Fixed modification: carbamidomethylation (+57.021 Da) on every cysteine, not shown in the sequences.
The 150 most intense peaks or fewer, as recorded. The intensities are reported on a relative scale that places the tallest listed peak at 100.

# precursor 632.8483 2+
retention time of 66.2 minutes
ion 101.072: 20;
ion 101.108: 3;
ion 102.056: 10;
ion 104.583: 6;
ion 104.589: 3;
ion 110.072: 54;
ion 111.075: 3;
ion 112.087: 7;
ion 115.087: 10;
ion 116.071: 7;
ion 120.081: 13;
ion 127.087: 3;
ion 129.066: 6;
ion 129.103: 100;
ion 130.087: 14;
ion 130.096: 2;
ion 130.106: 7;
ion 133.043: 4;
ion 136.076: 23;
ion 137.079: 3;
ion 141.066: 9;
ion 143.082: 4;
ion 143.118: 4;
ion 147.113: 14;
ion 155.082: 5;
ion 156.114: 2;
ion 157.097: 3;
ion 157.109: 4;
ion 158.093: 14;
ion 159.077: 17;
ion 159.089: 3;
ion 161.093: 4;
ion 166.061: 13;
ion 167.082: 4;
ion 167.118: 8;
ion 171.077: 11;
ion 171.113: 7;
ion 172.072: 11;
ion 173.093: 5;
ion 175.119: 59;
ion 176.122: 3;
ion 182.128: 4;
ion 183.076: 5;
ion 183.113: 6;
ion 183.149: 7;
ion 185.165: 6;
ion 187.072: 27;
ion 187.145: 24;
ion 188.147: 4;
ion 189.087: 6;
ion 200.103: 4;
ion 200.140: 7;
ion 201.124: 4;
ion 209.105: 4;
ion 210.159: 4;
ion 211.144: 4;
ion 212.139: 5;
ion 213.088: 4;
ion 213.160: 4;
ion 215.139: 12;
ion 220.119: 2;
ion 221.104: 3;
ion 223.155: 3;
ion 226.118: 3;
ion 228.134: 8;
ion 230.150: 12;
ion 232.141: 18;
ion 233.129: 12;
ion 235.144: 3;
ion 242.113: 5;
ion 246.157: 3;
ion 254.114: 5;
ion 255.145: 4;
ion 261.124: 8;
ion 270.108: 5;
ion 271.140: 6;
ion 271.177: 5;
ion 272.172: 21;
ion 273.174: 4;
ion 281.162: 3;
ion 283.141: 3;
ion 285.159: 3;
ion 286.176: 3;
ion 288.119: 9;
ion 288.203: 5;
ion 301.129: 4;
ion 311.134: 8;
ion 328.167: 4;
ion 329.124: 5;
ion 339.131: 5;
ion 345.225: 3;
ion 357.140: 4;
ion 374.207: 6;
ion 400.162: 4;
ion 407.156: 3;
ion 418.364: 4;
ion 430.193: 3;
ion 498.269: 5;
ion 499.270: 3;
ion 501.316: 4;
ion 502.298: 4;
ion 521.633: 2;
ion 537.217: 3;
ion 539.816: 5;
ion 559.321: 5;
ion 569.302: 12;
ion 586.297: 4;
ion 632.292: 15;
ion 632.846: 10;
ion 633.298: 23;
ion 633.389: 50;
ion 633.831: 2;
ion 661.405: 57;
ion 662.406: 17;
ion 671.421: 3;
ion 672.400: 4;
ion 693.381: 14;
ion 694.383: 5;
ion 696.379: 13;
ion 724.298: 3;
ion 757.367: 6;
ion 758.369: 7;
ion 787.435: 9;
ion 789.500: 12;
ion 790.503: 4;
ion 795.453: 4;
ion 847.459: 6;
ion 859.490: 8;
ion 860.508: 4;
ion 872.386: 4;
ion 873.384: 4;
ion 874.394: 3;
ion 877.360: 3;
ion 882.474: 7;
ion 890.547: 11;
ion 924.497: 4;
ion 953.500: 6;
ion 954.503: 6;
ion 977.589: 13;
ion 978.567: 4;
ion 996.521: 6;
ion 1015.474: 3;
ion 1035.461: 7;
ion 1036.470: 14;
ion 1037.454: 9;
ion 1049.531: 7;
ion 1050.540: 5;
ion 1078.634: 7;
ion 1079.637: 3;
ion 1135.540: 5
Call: GETSTKPYLIR (99%)
Modified residues: none
Chemical formula: C56H93N15O18
Theoretical neutral mass: 1263.6823 Da
Protein's organism: Bordetella bronchiseptica
Precursor neutral mass: 1263.682 Da
Interpreted peaks:
101.108,imm. K
102.056,imm. E
112.087,imm. R-17
136.076,imm. Y
137.079,imm. Y+i
157.109,y_1-18
158.093,y_1-17
159.077,a_2
175.119,y_1
176.122,y_1+i
187.072,b_2
270.108,b_3-18
271.177,y_2-17
288.119,b_3
288.203,y_2
357.140,b_4-18
374.207,int. PYL
539.816,y_9^2
632.846,p^2
661.405,y_5
662.406,y_5+i
789.500,y_6
790.503,y_6+i
890.547,y_7
1078.634,y_9
1079.637,y_9+i
Looks chimeric with: NGVNSVHIVDGR (2+), giving b_2 172.072, y_2 232.141, b_3 271.140, y_5 559.321, y_6 696.379, y_7 795.453, y_9 996.521

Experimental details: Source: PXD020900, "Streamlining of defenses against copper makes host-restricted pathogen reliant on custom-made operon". The sample originates from Bordetella bronchiseptica. Recorded for this sample: material: cells; medium: Stainer-Scholte medium. Proteolysis was carried out with trypsin. The spectra were recorded on Q Exactive.